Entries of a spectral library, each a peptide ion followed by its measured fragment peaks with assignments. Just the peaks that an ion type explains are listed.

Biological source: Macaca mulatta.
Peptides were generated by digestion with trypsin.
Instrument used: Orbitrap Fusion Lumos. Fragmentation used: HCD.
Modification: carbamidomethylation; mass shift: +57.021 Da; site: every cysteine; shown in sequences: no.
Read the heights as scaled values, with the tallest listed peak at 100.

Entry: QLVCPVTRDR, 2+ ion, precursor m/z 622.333
    (133.043 6) <imm. C(cam)>
    (175.119 36) <y1>
    (197.129 6) <int PV>
    (214.155 18) <a2>
    (224.139 6) <b2-H2O>
    (242.150 17) <b2>
    (323.208 3) <b3-H2O>
    (341.220 9) <b3>
    (452.233 5) <y7^2>
    (501.768 4) <y8^2>
    (558.304 5) <y9^2>
    (613.328 54) <precursor-H2O^2>
    (613.823 100) <precursor-NH3^2>
    (725.411 5) <y6-H2O>
    (726.391 20) <y6-NH3>
    (743.417 10) <y6>
    (886.420 11) <y7-NH3>
    (903.445 10) <y7>
    (985.487 11) <y8-NH3>
    (1002.533 4) <y8>
    (1051.549 5) <b9-H2O>
    (1069.547 28) <b9>
P(correct): 0.98

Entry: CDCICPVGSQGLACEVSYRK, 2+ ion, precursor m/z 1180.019
    (246.126 6) <int CI-CO>
    (274.122 6) <int CI>
    (276.065 15) <b2>
    (303.214 4) <y2>
    (357.159 12) <int CPV>
    (408.100 5) <a3>
    (434.153 7) <int CIC>
    (436.096 75) <b3>
    (466.279 4) <y3>
    (469.242 3) <int PVGSQ>
    (521.186 12) <a4>
    (549.181 28) <b4>
    (553.310 22) <y4>
    (652.379 11) <y5>
    (681.216 6) <a5>
    (709.210 14) <b5>
    (727.861 3) <y13^2>
    (781.420 7) <y6>
    (825.918 11) <y15^2>
    (897.425 4) <y16-NH3^2>
    (905.330 6) <b7>
    (905.934 13) <y16^2>
    (941.451 18) <y7>
    (1012.489 24) <y8>
    (1042.487 5) <y18^2>
    (1042.992 8) <y18^2 isotope>
    (1125.570 7) <y9>
    (1182.593 28) <y10>
    (1293.625 4) <y11-NH3>
    (1310.654 14) <y11>
    (1397.682 16) <y12>
    (1436.693 4) <y13-H2O>
    (1437.684 6) <y13-NH3>
    (1454.708 67) <y13>
    (1553.781 9) <y14>
    (1633.807 9) <y15-NH3>
    (1650.827 100) <y15>
    (1793.824 4) <y16-NH3>
    (1810.858 30) <y16>
    (1923.941 4) <y17>
P(correct): 0.99